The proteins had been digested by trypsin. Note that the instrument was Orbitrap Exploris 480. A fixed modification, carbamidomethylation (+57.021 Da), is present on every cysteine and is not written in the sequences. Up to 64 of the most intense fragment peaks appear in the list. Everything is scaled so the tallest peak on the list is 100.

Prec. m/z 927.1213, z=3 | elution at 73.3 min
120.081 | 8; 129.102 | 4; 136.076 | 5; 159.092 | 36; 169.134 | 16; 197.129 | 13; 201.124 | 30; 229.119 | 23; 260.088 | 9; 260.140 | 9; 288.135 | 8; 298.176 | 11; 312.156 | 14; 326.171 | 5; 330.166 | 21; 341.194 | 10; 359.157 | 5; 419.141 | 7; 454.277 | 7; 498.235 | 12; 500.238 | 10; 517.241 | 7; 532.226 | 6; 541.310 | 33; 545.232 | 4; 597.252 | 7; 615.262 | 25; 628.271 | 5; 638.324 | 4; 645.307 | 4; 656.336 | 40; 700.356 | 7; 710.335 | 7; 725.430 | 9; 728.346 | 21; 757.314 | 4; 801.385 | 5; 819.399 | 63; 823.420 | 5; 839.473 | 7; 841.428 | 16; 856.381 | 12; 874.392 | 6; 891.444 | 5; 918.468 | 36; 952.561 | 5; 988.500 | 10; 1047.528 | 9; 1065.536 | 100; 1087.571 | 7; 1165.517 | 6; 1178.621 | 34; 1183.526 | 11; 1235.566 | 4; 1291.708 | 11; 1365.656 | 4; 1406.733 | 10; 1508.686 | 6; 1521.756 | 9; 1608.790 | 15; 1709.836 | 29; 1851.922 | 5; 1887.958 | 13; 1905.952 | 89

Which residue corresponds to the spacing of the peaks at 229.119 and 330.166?
The step is 101.047; threonine (T) has residue mass 101.048 and matches it.

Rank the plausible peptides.
DLTWSDGVPVTSDDLIFVYN(+0.98)SIGHK
Probability: 99%

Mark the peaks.
341.194 [y3 +GHK]; 454.277 [y4 +I]; 541.310 [y5 +S]; 656.336 [y6 +N(+0.98)]; 819.399 [y7 +Y]; 918.468 [y8 +V]; 1065.536 [y9 +F]; 1178.621 [y10 +I]; 1291.708 [y11 +L]; 1406.733 [y12 +D]; 1521.756 [y13 +D]; 1608.790 [y14 +S]; 1709.836 [y15 +T]; 1905.952 [y17 +PV]; 229.119 [b2 +DL]; 330.166 [b3 +T]; 874.392 [b8]; 129.102 [y1-H2O]; 638.324 [y6-H2O]; 801.385 [y7-H2O]; 1047.528 [y9-H2O]; 1887.958 [y17-H2O]; 312.156 [b3-H2O]; 498.235 [b4-H2O]; 757.314 [b7-H2O]; 856.381 [b8-H2O]; 201.124 [a2]; 169.134 [internal VP-CO]; 197.129 [internal VP]; 260.088 [internal SDG]; 260.140 [internal TW-CO]; 288.135 [internal TW]; 298.176 [internal PVT]; 359.157 [internal SDGV]; 419.141 [internal TSDD]; 500.238 [internal PVTSD]; 615.262 [internal PVTSDD]; 120.081 [F immonium]; 136.076 [Y immonium]; 159.092 [W immonium]